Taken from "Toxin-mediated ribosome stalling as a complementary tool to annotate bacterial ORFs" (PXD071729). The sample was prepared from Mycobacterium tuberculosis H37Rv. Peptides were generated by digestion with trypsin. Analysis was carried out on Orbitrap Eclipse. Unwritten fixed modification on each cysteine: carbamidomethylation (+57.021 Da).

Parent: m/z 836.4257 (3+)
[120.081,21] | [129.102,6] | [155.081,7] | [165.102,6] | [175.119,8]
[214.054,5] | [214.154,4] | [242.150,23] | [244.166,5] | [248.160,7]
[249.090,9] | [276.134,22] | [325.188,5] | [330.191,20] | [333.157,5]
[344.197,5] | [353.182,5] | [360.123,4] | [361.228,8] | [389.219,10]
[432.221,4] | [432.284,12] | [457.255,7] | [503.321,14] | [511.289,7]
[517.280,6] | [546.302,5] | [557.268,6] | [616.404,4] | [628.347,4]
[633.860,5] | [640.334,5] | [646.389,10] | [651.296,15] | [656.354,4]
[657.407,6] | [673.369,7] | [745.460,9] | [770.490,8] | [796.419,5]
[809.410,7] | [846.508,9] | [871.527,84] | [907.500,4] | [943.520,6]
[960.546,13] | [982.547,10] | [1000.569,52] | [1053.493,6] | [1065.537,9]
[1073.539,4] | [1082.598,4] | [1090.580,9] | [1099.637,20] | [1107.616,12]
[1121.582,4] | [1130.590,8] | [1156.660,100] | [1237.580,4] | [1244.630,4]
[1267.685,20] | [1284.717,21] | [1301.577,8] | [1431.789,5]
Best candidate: TM[+15.9949]IQARPEDAGDVFNTVETIKR
Confidence: highly likely
Other possibilities: none close
Molecular formula: C106H175N31O37S; Calculated monoisotopic mass: 2506.2486 Da; Share of listed intensity explained: 21%; Observed mass: 2506.255 Da
Identified fragments:
[120.081,21] Imm-F | [129.102,6] unknown | [155.081,7] unknown | [165.102,6] unknown | [175.119,8] y1
[214.054,5] unknown | [214.154,4] unknown | [242.150,23] unknown | [244.166,5] unknown | [248.160,7] unknown
[249.090,9] b2 | [276.134,22] unknown | [325.188,5] unknown | [330.191,20] unknown | [333.157,5] unknown
[344.197,5] unknown | [353.182,5] unknown | [360.123,4] unknown | [361.228,8] unknown | [389.219,10] unknown
[432.221,4] unknown | [432.284,12] unknown | [457.255,7] unknown | [503.321,14] unknown | [511.289,7] unknown
[517.280,6] unknown | [546.302,5] unknown | [557.268,6] unknown | [616.404,4] unknown | [628.347,4] unknown
[633.860,5] unknown | [640.334,5] unknown | [646.389,10] y5 | [651.296,15] b12++ | [656.354,4] unknown
[657.407,6] unknown | [673.369,7] unknown | [745.460,9] y6 | [770.490,8] unknown | [796.419,5] b7-H2O
[809.410,7] unknown | [846.508,9] y7 | [871.527,84] unknown | [907.500,4] unknown | [943.520,6] y8-NH3
[960.546,13] y8 | [982.547,10] unknown | [1000.569,52] unknown | [1053.493,6] unknown | [1065.537,9] b10-CH4SO
[1073.539,4] y19++ | [1082.598,4] unknown | [1090.580,9] y9-NH3 | [1099.637,20] unknown | [1107.616,12] y9
[1121.582,4] y20-NH3++ | [1130.590,8] unknown | [1156.660,100] unknown | [1237.580,4] b12-CH4SO | [1244.630,4] unknown
[1267.685,20] unknown | [1284.717,21] unknown | [1301.577,8] b12 | [1431.789,5] unknown
Further peaks fit a co-eluting peptide: AGIFQGVEPSAIAALTK/2 at m/z 836.97, with b3 242.150, y2 248.160, b4 389.219, y4 432.284, y5 503.321, b5 517.280, y6 616.404, b7 673.369, y9 871.527, y10 1000.569, y11 1099.637, y12 1156.660, y13 1284.717, y14 1431.789